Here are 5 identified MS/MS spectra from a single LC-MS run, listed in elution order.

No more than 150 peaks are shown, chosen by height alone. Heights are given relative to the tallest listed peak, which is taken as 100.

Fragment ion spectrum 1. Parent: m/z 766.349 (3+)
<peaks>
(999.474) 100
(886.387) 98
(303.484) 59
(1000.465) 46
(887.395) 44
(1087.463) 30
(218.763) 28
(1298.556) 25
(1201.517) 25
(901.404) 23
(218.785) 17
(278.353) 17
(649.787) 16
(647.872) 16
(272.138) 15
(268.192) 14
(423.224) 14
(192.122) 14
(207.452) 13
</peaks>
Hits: {"SEAREPTDLPNGEDDATSQHK": "90%"}
Peaks accounted for: y(12)++ (649.787), b(8) (886.387), b(8) M+1 (887.395), y(8) (901.404), b(9) (999.474), y(10) (1087.463), y(11) (1201.517), y(12) (1298.556)

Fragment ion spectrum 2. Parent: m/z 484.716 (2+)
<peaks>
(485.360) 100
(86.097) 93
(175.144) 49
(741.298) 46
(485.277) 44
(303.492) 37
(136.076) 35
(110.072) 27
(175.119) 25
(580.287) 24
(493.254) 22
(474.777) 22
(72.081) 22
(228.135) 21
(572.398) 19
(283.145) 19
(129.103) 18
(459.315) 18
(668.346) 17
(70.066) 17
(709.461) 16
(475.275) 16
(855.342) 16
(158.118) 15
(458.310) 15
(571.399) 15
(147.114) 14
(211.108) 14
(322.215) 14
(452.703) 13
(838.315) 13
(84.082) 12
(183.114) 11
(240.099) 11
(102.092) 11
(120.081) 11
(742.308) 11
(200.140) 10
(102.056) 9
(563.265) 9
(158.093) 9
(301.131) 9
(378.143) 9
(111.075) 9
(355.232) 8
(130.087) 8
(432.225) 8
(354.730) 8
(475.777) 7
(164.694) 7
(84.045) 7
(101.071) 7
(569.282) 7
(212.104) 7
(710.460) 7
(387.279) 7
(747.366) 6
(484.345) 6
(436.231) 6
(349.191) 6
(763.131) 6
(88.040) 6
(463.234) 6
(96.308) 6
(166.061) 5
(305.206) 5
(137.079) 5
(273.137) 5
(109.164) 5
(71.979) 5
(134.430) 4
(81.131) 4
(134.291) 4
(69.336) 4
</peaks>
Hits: {"LNC[+58.0055]SGNFR": "90%"}
Peaks accounted for: imm(L/I) (86.097), imm(F) (120.081), y(1)-NH3 (158.093), y(1) (175.119), a(2) (200.140), b(2)-NH3 (211.108), b(2) (228.135), y(3) (436.231), y(4) (493.254), y(5)-NH3 (563.265), y(5) (580.287), y(6) (741.298), y(6) M+1 (742.308), y(7)-NH3 (838.315), y(7) (855.342)

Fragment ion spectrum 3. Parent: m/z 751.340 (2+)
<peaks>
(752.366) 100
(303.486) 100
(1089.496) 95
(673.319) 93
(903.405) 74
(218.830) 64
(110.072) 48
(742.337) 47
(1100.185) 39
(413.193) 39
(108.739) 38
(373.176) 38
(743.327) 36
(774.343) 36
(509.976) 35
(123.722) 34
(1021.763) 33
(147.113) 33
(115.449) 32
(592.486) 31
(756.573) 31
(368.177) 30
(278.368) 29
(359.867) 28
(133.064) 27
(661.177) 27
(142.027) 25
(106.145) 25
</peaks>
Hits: {"QFHWETPADQDK": "90%"}
Peaks accounted for: imm(H) (110.072), y(1) (147.113), y(3)-NH3 (373.176), b(3) (413.193), y(6) (673.319), p-H2O++ (742.337), y(8) (903.405), y(9) (1089.496)

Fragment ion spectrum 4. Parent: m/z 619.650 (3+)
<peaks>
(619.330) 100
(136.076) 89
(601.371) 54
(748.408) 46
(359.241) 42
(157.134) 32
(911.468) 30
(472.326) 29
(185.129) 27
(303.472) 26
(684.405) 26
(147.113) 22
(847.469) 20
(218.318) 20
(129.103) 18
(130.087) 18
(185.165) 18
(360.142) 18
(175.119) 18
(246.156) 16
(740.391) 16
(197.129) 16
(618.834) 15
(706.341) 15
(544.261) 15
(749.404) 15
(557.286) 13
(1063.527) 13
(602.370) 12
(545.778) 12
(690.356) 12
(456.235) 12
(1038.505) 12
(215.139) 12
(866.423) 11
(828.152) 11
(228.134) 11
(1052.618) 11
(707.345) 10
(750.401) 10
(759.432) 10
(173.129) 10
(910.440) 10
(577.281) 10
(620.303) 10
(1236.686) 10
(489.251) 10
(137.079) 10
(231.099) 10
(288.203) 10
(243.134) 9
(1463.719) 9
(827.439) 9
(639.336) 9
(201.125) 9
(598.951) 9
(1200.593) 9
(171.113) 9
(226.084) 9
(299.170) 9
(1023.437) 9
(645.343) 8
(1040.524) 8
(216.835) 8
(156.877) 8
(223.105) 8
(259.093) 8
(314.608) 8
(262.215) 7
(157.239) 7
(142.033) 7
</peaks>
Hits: {"IATEELTSTYM[Oxidation]EIIAR": "99%"}
Peaks accounted for: imm(Y) (136.076), imm(Y) M+1 (137.079), a(2) (157.134), y(1) (175.119), b(2) (185.129), LT-H2O internal (197.129), LT internal (215.139), TE internal (231.099), EL internal (243.134), y(2) (246.156), EE internal (259.093), y(3) (359.241), TEE internal (360.142), y(7)++ (456.235), y(4) (472.326), b(5) (544.261), y(5) (601.371), y(5) M+1 (602.370), b(6)-H2O (639.336), y(6)-CH4SO (684.405), b(7)-H2O (740.391), y(6) (748.408), y(7)-CH4SO (847.469), y(7) (911.468), y(10) (1200.593)

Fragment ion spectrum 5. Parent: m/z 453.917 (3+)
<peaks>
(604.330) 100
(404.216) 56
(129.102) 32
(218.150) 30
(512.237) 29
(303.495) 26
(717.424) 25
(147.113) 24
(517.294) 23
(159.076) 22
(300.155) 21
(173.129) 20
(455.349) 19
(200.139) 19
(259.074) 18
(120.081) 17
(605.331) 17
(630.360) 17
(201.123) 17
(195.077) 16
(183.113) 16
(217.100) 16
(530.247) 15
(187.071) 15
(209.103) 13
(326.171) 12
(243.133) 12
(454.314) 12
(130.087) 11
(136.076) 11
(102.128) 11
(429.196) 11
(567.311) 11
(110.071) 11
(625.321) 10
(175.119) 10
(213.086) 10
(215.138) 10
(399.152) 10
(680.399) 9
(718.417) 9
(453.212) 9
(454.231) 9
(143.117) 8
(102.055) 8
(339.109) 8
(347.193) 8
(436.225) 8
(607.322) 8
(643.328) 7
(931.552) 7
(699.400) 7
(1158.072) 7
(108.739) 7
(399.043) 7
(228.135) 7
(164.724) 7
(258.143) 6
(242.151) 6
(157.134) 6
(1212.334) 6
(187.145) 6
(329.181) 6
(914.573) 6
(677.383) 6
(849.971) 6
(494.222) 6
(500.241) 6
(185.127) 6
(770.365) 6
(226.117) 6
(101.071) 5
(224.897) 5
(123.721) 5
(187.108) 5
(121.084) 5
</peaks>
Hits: {"DAIETLLSLGEAK": "99%"}
Peaks accounted for: imm(E) (102.055), y(1)-H2O (129.102), y(1)-NH3 (130.087), y(1) (147.113), AI-CO internal (157.134), a(2) (159.076), AI internal (185.127), b(2) (187.071), TL-CO internal (187.145), y(2)-H2O (200.139), y(2)-NH3 (201.123), TL internal (215.138), y(2) (218.150), IE internal (243.133), SLG internal (258.143), b(3) (300.155), y(3)-H2O (329.181), y(3) (347.193), y(4) (404.216), b(4) (429.196), b(5)-H2O (512.237), y(5) (517.294), b(5) (530.247), y(6) (604.330), y(6) M+1 (605.331), b(6)-H2O (625.321), b(6) (643.328), y(7)-H2O (699.400), y(7) (717.424), y(9) (931.552)

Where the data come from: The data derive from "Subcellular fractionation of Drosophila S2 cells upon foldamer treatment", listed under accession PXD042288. Material from Drosophila melanogaster was analysed. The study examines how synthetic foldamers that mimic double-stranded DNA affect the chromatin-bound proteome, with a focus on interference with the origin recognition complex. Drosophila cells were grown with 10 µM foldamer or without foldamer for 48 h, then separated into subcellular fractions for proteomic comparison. Experimental condition: material: cultured cells; medium: Schneider's Drosophila medium; time: 48 h. The proteins had been digested by trypsin. The peptide ions were fragmented by HCD; the mass spectrometer was Q Exactive HF.